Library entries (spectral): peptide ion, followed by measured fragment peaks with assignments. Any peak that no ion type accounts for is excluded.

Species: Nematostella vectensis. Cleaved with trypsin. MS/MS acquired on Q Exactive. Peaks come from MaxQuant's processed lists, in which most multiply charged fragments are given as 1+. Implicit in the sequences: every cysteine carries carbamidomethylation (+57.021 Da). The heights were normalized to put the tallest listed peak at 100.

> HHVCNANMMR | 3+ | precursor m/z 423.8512
104.053 14 immonium M
110.072 100 immonium H
112.087 14 immonium R-17
133.043 24 immonium C(cam)
175.119 64 y1
275.124 93 b2
306.162 22 y2
356.184 27 b3-18
374.192 19 b3
437.199 63 y3
534.221 25 b4
551.241 58 y4
622.278 23 y5
648.267 65 b5
Confidence in the match: almost certain

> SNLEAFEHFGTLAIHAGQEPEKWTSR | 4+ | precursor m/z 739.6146
549.280 14 y4
735.360 12 precursor-17^4
903.465 37 y7
1217.591 42 y10
1288.629 43 y11
1425.683 60 y12
1538.770 18 y13
1609.797 26 y14
1880.952 55 y17
2028.026 48 y18
2165.085 69 y19
2441.191 37 y21
2512.232 100 y22
2623.265 44 y23-18
2641.273 93 y23
2754.362 87 y24
Confidence in the match: almost certain

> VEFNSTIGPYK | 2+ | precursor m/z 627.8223
102.055 20 immonium E
120.081 55 immonium F
129.102 33 y1-18
130.086 7 y1-17
136.076 16 immonium Y
147.113 15 y1
155.081 5 internal GP
201.123 100 a2
229.118 80 b2
262.119 14 internal FN
407.230 20 y3
464.251 64 y4
577.334 19 y5
678.383 13 y6
765.414 30 y7
862.425 8 y8-17
879.456 32 y8
1009.498 7 y9-17
1026.524 79 y9
1138.548 4 y10-17
1155.569 15 y10
Confidence in the match: almost certain

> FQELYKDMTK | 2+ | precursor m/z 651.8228
101.072 3 immonium Q
120.081 70 immonium F
129.102 24 y1-18
130.086 9 y1-17
136.075 10 immonium Y
147.113 17 y1
230.150 1 y2-18
244.129 1 internal KD
248.161 6 y2
258.108 5 internal QE
259.108 13 b2-17
276.134 40 b2
292.165 2 internal YK
371.192 2 internal QEL
379.201 10 y3
388.150 1 b3-17
405.175 16 b3
476.215 1 y4-18
494.224 9 y4
505.251 2 y8-18^2
518.262 3 b4
569.286 6 y9-18^2
604.316 1 y5-18
622.323 9 y5
642.812 1 precursor-18^2
785.383 20 y6
898.472 18 y7
924.442 4 b7
1009.503 4 y8-18
1010.495 3 y8-17
1027.512 47 y8
1055.484 1 b8
1138.547 26 y9-17
1155.576 10 y9
1156.533 1 b9
1302.635 100 precursor
Confidence in the match: almost certain

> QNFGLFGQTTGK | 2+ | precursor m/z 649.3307
101.071 17 a1
120.081 75 immonium F
129.102 26 y1-18
130.087 13 y1-17
147.113 19 y1
177.102 3 internal FG-28
186.124 7 y2-18
204.134 30 y2
205.097 8 internal FG
215.114 3 a2
225.098 26 b2-18
226.082 22 b2-17
243.109 31 b2
262.119 5 internal NF
305.182 20 y3
318.182 5 internal FGL
372.167 7 b3-18
373.151 34 b3-17
390.176 8 b3
406.230 22 y4
429.187 3 b4-18
430.172 75 b4-17
517.260 6 y5-17
534.288 3 y5
542.273 8 b5-18
543.256 8 b5-17
591.310 65 y6
720.364 3 y7-18
738.378 100 y7
851.463 21 y8
874.422 5 b8-18
908.484 62 y9
1055.552 35 y10
1169.588 3 y11
Confidence in the match: almost certain